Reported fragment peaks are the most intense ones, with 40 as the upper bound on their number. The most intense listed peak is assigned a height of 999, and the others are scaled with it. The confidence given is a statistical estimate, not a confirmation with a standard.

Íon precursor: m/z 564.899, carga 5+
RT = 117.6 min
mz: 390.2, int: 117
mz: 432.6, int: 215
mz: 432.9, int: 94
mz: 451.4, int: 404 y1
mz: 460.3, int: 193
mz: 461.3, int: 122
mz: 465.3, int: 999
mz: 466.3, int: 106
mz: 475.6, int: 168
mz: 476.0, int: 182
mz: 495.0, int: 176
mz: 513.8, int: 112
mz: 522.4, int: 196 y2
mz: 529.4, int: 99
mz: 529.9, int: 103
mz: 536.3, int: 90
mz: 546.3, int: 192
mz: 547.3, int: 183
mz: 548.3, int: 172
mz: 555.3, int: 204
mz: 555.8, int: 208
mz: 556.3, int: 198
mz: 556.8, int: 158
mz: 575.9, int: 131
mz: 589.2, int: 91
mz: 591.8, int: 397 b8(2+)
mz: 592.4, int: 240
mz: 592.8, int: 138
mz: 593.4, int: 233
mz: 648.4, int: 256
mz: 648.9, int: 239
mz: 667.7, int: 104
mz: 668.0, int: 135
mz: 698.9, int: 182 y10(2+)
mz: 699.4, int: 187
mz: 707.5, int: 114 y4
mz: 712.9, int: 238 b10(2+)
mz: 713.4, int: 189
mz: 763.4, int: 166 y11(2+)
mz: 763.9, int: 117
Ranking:
* (itraq8)-LGEHNIDVLEGN(deam)EQFINAAK(itraq8) (45%)
* (itraq8)-LGEHNIDVLEGNEQ(deam)FINAAK(itraq8) (20%)
* (itraq8)-LGEHNIDVLEGNEQFINAAK(itraq8) as its M+1 isotope (10%)
* (itraq8)-LGEHN(deam)IDVLEGNEQFINAAK(itraq8) (5%)

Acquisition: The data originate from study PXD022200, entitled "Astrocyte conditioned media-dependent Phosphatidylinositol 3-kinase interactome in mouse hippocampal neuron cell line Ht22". Organism(s): Mus musculus. Experimental condition: strain: Ht22; material: cells; extract: PI3K p85 immunoprecipitate; mixed channels: astrocyte conditioned media x3, cell-free media x3, blocking-peptide negative control. The digestion used trypsin. Acquisition details: instrument Orbitrap Fusion, fragmentation CID. Fragment tolerance: 0.5 m/z.